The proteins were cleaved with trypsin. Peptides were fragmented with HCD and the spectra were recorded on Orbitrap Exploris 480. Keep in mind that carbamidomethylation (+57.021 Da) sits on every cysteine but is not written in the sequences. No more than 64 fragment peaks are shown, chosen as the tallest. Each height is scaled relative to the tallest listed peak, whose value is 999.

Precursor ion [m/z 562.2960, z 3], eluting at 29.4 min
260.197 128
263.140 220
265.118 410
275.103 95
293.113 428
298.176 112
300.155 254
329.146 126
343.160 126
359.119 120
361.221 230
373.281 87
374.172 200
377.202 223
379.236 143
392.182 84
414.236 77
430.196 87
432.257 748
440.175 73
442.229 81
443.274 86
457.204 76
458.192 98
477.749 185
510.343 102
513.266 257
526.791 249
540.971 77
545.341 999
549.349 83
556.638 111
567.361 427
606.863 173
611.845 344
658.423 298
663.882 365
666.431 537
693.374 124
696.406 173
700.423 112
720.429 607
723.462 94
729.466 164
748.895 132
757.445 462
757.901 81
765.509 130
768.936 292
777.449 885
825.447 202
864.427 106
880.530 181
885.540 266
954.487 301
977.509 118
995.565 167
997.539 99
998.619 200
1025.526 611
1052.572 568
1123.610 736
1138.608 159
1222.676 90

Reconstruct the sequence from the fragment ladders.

For the precursor at m/z 562.2960 in charge state 3+, the neutral mass is 1683.866 Da.

For the y series, read from the C-terminus and start from water plus a proton (19.018):
y2 260.197: +241.179 = a gap that fits K + L/I (order open)
y3 373.281: +113.084 = L/I
y4 510.343: +137.062 = H
y5 567.361: +57.018 = G
y6 666.431: +99.070 = V
y7 765.509: +99.078 = V
y8 880.530: +115.021 = D
y9 995.565: +115.035 = D
y10 1052.572: +57.007 = G
y11 1123.610: +71.038 = A
y12 1222.676: +99.066 = V
Gap from the last y ion to MH+: 462.20 = residues not identified by this step

Together the steps give <462.20>VAGDDVVGHL<241.179>, with each open stretch written as its mass. L = Leu or Ile.

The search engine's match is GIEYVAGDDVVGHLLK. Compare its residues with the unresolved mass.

GIEY weighs 462.211, for the gap of 462.20.
LK weighs 241.179, for the gap of 241.179.
Its calculated mass is 1683.883 Da, and the precursor gives 1683.866.

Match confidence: 90%
Peak assignments:
m/z 260.197: y2
m/z 373.281: y3
m/z 510.343: y4
m/z 567.361: y5
m/z 666.431: y6
m/z 765.509: y7
m/z 880.530: y8
m/z 995.565: y9
m/z 1052.572: y10
m/z 526.791: y10^2
m/z 1123.610: y11
m/z 1222.676: y12
m/z 611.845: y12^2
m/z 693.374: y13^2
m/z 757.901: y14^2
m/z 300.155: b3
m/z 432.257: y8-NH3^2
m/z 748.895: y14-H2O^2
m/z 343.160: internal VAGD
m/z 359.119: internal AGDD
m/z 374.172: internal EYV-H2O
m/z 392.182: internal EYV